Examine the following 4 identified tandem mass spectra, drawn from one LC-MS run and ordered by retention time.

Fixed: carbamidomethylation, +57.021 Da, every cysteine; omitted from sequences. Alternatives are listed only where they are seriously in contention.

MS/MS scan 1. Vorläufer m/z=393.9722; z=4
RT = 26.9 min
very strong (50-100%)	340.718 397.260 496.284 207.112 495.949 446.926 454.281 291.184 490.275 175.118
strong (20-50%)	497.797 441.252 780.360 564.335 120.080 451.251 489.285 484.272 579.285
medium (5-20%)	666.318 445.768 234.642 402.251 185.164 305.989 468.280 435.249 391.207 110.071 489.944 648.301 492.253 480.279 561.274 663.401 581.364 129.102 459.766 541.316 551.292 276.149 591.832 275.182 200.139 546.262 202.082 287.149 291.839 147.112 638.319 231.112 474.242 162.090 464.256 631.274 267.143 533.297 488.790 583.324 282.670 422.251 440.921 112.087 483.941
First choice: SFRTSSNLVIHRR (0.99)
Modified residues: none
Elemental formula: C67H113N25O19
Calculated mass: 1571.8645 Da
Intensity explained: 77%
Protein match: Zinc finger protein 692 (ZNF692, Q9BU19)
Stretches of unproven order: H11-R12
Assigned peaks:
| m/z | ion |
|---|---|
| 175.118 | y1 |
| 468.280 | y3 |
| 234.642 | y3 2+ |
| 581.364 | y4 |
| 291.184 | y4 2+ |
| 340.718 | y5 2+ |
| 397.260 | y6 2+ |
| 454.281 | y7 2+ |
| 497.797 | y8 2+ |
| 541.316 | y9 2+ |
| 591.832 | y10 2+ |
| 446.926 | y11 3+ |
| 495.949 | y12 3+ |
| 391.207 | b3 |
| 492.253 | b4 |
| 579.285 | b5 |
| 666.318 | b6 |
| 780.360 | b7 |
| 451.251 | y3-NH3 |
| 564.335 | y4-NH3 |
| 282.670 | y4-NH3 2+ |
| 663.401 | y5-NH3 |
| 445.768 | y7-NH3 2+ |
| 488.790 | y8-H2O 2+ |
| 489.285 | y8-NH3 2+ |
| 583.324 | y10-NH3 2+ |
| 474.242 | b4-H2O |
| 561.274 | b5-H2O |
| 648.301 | b6-H2O |
| 207.112 | a2 |
| 464.256 | a4 |
| 551.292 | a5 |
| 638.319 | a6 |
| 202.082 | int. SN |
| 110.071 | imm(H) |
| 112.087 | imm(R-NH3) |
| 120.080 | imm(F) |
| 496.284 | y12 3+ iso1 |

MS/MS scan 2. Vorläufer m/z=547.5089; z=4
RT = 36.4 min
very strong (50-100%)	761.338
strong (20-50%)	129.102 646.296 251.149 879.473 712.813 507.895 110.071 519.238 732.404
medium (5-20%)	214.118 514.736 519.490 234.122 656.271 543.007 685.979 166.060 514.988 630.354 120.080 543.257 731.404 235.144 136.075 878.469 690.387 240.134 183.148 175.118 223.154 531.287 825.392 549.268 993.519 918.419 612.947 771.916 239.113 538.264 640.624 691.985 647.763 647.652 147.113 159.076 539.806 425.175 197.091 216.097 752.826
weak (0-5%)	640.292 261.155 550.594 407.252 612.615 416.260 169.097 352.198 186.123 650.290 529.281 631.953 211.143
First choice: IHTGEKPHECM[Oxidation]ICGKAFR (0.90)
Modified residues: oxidation on M11
Elemental formula: C92H147N29O27S3
Calculated mass: 2186.0183 Da
Intensity explained: 50%
Protein match: Zinc finger protein 461 (ZNF461, Q8TAF7)
Stretches of unproven order: G4-E5, H8-F17
Assigned peaks:
| m/z | ion |
|---|---|
| 175.118 | y1 |
| 712.813 | y11 2+ |
| 761.338 | y12 2+ |
| 507.895 | y12 3+ |
| 825.392 | y13 2+ |
| 550.594 | y13 3+ |
| 918.419 | y15 2+ |
| 612.615 | y15 3+ |
| 646.296 | y16 3+ |
| 691.985 | y17 3+ |
| 519.238 | y17 4+ |
| 251.149 | b2 |
| 352.198 | b3 |
| 538.264 | b5 |
| 752.826 | y12-NH3 2+ |
| 223.154 | a2 |
| 543.007 | prec-H2O 4+ |
| 543.257 | prec-NH3 4+ |
| 159.076 | int. TG |
| 186.123 | int. GK |
| 239.113 | int. HT |
| 425.175 | int. HTGE |
| 110.071 | imm(H) |
| 120.080 | imm(F) |
| 519.490 | y17 4+ iso1 |
| 612.947 | y15 3+ iso1 |

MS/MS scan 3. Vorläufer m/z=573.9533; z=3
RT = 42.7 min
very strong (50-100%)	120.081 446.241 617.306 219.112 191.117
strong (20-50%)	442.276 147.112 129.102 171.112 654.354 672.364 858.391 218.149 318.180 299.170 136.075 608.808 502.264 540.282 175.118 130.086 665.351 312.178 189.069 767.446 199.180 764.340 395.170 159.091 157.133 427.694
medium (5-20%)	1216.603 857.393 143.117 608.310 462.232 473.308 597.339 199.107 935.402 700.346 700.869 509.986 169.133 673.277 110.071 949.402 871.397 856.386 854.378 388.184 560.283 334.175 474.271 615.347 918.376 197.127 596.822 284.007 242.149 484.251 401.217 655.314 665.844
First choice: TPVGFIGLGNM[Oxidation]GNPMAK (0.99)
Modified residues: oxidation on M11
Elemental formula: C75H122N20O22S2
Calculated mass: 1718.8484 Da
Intensity explained: 47%
Protein match: 3-hydroxyisobutyrate dehydrogenase, mitochondrial (HIBADH, P31937)
Stretches of unproven order: T1-P2, V3-F5, G9-N10, P14-M15
Assigned peaks:
| m/z | ion |
|---|---|
| 147.112 | y1 |
| 218.149 | y2 |
| 446.241 | y4 |
| 560.283 | y5 |
| 617.306 | y6 |
| 764.340 | y7 |
| 935.402 | y9 |
| 199.107 | b2 |
| 502.264 | b5 |
| 615.347 | b6 |
| 672.364 | b7 |
| 129.102 | y1-H2O |
| 130.086 | y1-NH3 |
| 700.346 | y7-CH4SO |
| 918.376 | y9-NH3 |
| 484.251 | b5-H2O |
| 597.339 | b6-H2O |
| 654.354 | b7-H2O |
| 767.446 | b8-H2O |
| 171.112 | a2 |
| 474.271 | a5 |
| 318.180 | int. GFI |
| 401.217 | int. PVGF |
| 120.081 | imm(F) |

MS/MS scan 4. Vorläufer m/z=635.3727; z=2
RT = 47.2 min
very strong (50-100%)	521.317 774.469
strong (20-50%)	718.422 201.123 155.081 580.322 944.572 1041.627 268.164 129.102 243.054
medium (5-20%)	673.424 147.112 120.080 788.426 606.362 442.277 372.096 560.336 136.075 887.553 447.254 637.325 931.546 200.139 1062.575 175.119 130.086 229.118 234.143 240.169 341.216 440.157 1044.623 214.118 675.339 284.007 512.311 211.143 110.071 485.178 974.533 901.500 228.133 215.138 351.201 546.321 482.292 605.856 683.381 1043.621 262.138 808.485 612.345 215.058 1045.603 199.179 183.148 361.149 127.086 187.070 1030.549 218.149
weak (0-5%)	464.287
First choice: N[Deamidated]IPGITLLNVSK (0.99)
Modified residues: deamidation on N1
Elemental formula: C57H100N14O18
Calculated mass: 1268.7340 Da
Intensity explained: 56%
Protein match: Large ribosomal subunit protein uL4 (RPL4, P36578)
Stretches of unproven order: N1-I2, N9-V10
Assigned peaks:
| m/z | ion |
|---|---|
| 147.112 | y1 |
| 234.143 | y2 |
| 447.254 | y4 |
| 560.336 | y5 |
| 673.424 | y6 |
| 774.469 | y7 |
| 887.553 | y8 |
| 944.572 | y9 |
| 1041.627 | y10 |
| 521.317 | y10 2+ |
| 229.118 | b2 |
| 129.102 | y1-H2O |
| 130.086 | y1-NH3 |
| 512.311 | y10-H2O 2+ |
| 201.123 | a2 |
| 127.086 | int. PG-CO |
| 155.081 | int. PG |
| 183.148 | int. IP-CO |
| 200.139 | int. LN-CO |
| 211.143 | int. IP |
| 214.118 | int. NV |
| 215.138 | int. IT |
| 228.133 | int. LN |
| 268.164 | int. IPG |
| 341.216 | int. LLN |
| 482.292 | int. PGITL |

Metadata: The analysed material came from Homo sapiens. The peptides result from digestion with trypsin. Ions fragmented via HCD.